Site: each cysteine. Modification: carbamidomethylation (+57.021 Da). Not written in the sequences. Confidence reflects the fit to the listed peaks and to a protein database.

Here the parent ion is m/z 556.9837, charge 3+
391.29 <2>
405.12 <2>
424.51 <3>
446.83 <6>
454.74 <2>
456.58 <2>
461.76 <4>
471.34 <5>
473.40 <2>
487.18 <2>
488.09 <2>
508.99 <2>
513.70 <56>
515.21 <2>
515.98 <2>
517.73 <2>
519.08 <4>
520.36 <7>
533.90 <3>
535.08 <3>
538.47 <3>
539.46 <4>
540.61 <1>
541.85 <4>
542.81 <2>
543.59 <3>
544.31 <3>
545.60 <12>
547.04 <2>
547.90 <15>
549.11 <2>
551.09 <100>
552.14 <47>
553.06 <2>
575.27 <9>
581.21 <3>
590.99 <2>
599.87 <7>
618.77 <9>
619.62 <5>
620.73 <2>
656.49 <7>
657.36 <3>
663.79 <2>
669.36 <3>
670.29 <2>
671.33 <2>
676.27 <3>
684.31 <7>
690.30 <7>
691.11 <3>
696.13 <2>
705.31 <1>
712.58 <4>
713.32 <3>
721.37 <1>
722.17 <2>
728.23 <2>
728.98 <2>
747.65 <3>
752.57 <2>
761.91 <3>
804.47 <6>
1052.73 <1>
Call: PYPIPPSIGNLPYLK [99%]
Share of listed intensity explained: 34%
Bonds covered: 4 of 14
Neutral mass: 1667.929 Da
Residues whose order the peaks leave open: P1-P3, P5-I8, G9-L11, P12-K15
Peak identities:
| m/z | ion |
|---|---|
| 520.36 | y4 |
| 804.47 | y7 |
| 599.87 | y11^2 |
| 656.49 | y12^2 |
| 471.34 | b4 |
| 575.27 | b11^2 |
| 551.09 | prec-H2O^3 |

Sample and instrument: Protein extraction and digestion followed by LC-MS/MS on an LTQ Orbitrap. Sample details: organism: Glycine max (soybean). Digestion: trypsin. Instrument used: LTQ Orbitrap. The fragment scans are low resolution (about ±0.5 m/z).